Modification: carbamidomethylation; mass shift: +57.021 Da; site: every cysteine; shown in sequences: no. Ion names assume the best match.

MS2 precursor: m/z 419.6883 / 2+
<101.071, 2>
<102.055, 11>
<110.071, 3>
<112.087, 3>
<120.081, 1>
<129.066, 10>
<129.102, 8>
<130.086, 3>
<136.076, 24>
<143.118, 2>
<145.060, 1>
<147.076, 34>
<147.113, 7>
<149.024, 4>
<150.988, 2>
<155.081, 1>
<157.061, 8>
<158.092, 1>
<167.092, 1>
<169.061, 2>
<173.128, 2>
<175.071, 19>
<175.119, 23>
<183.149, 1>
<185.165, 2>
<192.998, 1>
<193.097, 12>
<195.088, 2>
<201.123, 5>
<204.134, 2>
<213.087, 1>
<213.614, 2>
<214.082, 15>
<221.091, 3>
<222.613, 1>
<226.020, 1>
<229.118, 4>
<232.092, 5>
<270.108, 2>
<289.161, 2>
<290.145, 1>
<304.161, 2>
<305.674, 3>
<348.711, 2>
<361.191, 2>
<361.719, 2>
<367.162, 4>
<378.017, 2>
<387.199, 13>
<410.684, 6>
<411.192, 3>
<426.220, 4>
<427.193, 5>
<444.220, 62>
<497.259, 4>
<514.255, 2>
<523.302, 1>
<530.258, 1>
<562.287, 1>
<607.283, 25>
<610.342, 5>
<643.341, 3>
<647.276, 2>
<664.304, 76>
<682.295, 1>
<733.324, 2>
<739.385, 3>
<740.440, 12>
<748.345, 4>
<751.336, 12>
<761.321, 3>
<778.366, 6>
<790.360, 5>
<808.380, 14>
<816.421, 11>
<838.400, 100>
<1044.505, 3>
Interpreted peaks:
* 175.119 = y1 +R
* 290.145 = y2 +D
* 387.199 = y3 +P
* 444.220 = y4 +G
* 222.613 = y4 2+
* 607.283 = y5 +Y
* 664.304 = y6 +G
* 751.336 = y7 +S
* 175.071 = b2 +SS
* 232.092 = b3 +G
* 158.092 = y1-NH3
* 427.193 = y4-NH3
* 647.276 = y6-NH3
* 733.324 = y7-H2O
* 367.162 = y7-H2O 2+
* 157.061 = b2-H2O
* 214.082 = b3-H2O
* 147.076 = a2
* 410.684 = parent-H2O 2+
* 145.060 = SG internal
* 155.081 = GP internal
* 193.097 = GY-CO internal
* 213.087 = PD internal
* 221.091 = GY internal
* 270.108 = GPD internal
* 112.087 = imm R-NH3
* 136.076 = imm Y
Top candidate: SSGYGPDR, 99%
Formula: C34H51N11O14; Monoisotopic mass: 837.3617 Da; Precursor mass error: +0.4 ppm; Intensity explained: 56%; Backbone bonds with an ion: 7 of 7; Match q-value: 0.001

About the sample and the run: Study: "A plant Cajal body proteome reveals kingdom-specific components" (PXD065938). The specimen is from Nicotiana benthamiana. Experimental condition: material: leaf nuclear fractions and isolated Cajal bodies; extract: fluorescence-activated sorted nuclei and particles, crosslink reversed; method: label-free, Orbitrap Exploris 480, top20 HCD; pooled peak list. The protein sample was treated with trypsin for digestion. The peak lists were processed by MaxQuant, which moves fragments of known charge to their 1+ m/z.